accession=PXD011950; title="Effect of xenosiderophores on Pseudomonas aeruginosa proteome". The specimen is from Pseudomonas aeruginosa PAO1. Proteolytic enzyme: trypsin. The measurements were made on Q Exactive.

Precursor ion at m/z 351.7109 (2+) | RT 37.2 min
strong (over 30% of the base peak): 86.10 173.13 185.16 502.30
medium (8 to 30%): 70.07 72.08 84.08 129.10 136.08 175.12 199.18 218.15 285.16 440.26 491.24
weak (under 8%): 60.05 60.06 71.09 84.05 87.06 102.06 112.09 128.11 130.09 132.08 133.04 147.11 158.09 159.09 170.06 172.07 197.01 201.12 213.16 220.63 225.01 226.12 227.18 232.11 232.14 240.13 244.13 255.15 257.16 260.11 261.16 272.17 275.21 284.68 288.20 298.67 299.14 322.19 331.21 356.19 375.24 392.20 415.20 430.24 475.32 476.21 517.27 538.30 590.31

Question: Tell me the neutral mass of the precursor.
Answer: 701.407 Da, which is the difference m/z − 1.00728 multiplied by 2.

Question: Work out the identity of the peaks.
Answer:
  147.11 y1
  218.15 y2
  502.30 y5
  201.12 b2
  129.10 y1-H2O
  130.09 y1-NH3
  240.13 b3-H2O
  538.30 b6-H2O
  60.05 a1
  173.13 a2
  172.07 internal GN
  285.16 internal IGN
  356.19 internal GNLA
  84.08 immonium K-NH3
  86.10 immonium L/I
  87.06 immonium N

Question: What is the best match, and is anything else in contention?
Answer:
#1 SIGNLAK | 0.90

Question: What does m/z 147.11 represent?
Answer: Assignment for m/z 147.11: y1, i.e. the last residue (K), charge 1+.

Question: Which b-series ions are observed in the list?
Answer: b2.